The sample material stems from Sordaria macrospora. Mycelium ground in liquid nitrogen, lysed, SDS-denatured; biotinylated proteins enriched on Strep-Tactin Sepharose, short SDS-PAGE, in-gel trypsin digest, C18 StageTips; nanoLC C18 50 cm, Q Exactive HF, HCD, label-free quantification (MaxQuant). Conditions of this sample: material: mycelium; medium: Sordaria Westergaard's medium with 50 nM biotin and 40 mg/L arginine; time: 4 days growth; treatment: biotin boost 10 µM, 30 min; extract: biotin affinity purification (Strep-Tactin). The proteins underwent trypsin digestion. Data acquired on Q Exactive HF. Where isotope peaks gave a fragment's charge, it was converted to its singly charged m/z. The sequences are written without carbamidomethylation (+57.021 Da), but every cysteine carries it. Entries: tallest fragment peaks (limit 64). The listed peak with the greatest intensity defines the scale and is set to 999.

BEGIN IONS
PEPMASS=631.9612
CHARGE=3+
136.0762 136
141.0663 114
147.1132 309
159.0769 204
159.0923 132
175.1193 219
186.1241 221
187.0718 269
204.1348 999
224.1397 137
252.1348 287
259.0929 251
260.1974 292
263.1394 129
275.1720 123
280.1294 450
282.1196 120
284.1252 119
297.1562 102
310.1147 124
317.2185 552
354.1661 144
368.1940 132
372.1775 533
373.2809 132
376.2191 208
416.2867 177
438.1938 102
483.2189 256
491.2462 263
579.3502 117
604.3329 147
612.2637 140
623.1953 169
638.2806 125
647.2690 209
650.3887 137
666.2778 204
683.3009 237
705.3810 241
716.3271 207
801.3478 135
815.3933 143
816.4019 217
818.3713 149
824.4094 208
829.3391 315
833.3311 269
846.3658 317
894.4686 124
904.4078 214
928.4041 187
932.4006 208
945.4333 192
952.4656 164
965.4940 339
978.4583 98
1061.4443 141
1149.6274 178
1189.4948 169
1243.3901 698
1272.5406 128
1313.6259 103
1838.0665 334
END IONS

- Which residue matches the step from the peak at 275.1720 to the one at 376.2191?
  The two peaks differ by 101.0471; this matches threonine (T), residue mass 101.0477.

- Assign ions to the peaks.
  y1 (147.1132) | y2 (204.1348) | y3 (275.1720) | y4 (376.2191) | y5 (491.2462) | y6 (604.3329) | y7 (705.3810) | y12 (1313.6259) | b2 (187.0718) | b7 (833.3311) | b8 (932.4006) | b9 (1061.4443) | b10 (1189.4948) | y2-H2O (186.1241) | y8-NH3 (816.4019) | b5-H2O++ (282.1196) | b11-H2O (1272.5406) | b14-H2O++ (801.3478) | a2 (159.0769) | a8 (904.4078) | imm. W (159.0923)

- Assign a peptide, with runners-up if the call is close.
  GEAWHHDVEQTIDTAGK (99%)

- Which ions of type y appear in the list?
  y1, y2, y3, y4, y5, y6, y7 and y12.